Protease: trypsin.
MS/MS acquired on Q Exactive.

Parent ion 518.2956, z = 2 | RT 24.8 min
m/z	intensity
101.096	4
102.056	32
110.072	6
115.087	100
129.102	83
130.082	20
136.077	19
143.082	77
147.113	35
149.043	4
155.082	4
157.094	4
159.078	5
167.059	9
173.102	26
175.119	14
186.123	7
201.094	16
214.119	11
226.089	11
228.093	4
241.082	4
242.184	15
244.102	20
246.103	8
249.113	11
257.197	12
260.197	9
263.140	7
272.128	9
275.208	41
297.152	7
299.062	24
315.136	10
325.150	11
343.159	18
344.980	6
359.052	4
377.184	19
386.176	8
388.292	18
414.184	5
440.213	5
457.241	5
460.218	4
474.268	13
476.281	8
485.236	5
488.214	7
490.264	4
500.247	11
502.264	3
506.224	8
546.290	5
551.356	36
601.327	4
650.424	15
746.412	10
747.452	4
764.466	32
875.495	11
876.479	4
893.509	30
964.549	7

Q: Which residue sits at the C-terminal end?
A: K (lysine).

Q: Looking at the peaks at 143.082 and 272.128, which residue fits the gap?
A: Observed 129.046, residue mass 129.043, matched to glutamate (E).

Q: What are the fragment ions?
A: 147.113 [y1 +K] | 275.208 [y2 +K] | 388.292 [y3 +I] | 551.356 [y4 +Y] | 650.424 [y5 +V] | 764.466 [y6 +N] | 893.509 [y7 +E] | 964.549 [y8 +A] | 143.082 [b2 +AA] | 272.128 [b3 +E] | 485.236 [b5 +NV] | 129.102 [y1-H2O] | 257.197 [y2-H2O] | 875.495 [y7-H2O] | 876.479 [y7-NH3] | 474.268 [y8-NH3++] | 115.087 [a2] | 457.241 [a5] | 186.123 [int(NV-CO)] | 214.119 [int(NV)] | 263.140 [int(VY)] | 325.150 [int(ENV-H2O)] | 343.159 [int(ENV)] | 377.184 [int(NVY)] | 490.264 [int(NVYI)] | 506.224 [int(ENVY)] | 102.056 [immonium E] | 136.077 [immonium Y]

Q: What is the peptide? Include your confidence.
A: AAENVYIKK
ID confidence: 0.99
Lower-ranked matches: none close

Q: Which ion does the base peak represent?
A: The peak at m/z 115.087 belongs to a2, i.e. the first 2 residues (AA), charge 1+, minus CO.

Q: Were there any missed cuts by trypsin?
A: 1 left uncut: after K8.